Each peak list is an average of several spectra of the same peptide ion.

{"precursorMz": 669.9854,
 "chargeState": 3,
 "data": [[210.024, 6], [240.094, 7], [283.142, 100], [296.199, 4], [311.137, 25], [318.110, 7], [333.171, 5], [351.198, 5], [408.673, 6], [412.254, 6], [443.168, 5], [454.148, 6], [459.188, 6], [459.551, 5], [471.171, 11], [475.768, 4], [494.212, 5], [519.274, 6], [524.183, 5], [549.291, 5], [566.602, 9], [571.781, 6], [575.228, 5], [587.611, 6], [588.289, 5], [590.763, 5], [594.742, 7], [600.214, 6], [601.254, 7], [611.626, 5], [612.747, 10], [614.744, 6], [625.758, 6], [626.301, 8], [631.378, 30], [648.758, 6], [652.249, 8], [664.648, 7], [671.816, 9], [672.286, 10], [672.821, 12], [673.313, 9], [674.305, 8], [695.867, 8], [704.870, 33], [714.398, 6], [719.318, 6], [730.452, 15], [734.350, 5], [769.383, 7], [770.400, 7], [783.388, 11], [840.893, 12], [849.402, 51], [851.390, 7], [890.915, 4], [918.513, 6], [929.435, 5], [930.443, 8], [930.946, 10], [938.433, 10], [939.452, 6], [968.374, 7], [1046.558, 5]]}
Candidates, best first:
- FYC[Carbamidomethyl]EPHQGAGMVGKITVN	high, 99%
Formula: C88H134N24O26S2
Calculated mass: 2006.9343 Da
Intensity explained: 56%
Residues whose order the peaks leave open: P5-Q7, G8-A9, G10-M11, G13-I15, T16-V17
Fragment matches: 283.142: a(2), 311.137: b(2), 333.171: y(3), 408.673: b(6)-H2O(2+), 443.168: a(3), 471.171: b(3), 524.183: C[Carbamidomethyl]EPH internal, 566.602: y(16)(3+), 600.214: b(4), 631.378: y(6), 695.867: y(14)-H2O(2+), 704.870: y(14)(2+), 730.452: y(7), 769.383: y(15)(2+), 840.893: y(16)-NH3(2+), 849.402: y(16)(2+), 918.513: y(9), 929.435: b(17)-H2O(2+), 930.946: y(17)(2+), 938.433: b(17)(2+), 1046.558: y(11)

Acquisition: Taxonomy: Zea mays. The peptide ions were fragmented by CID.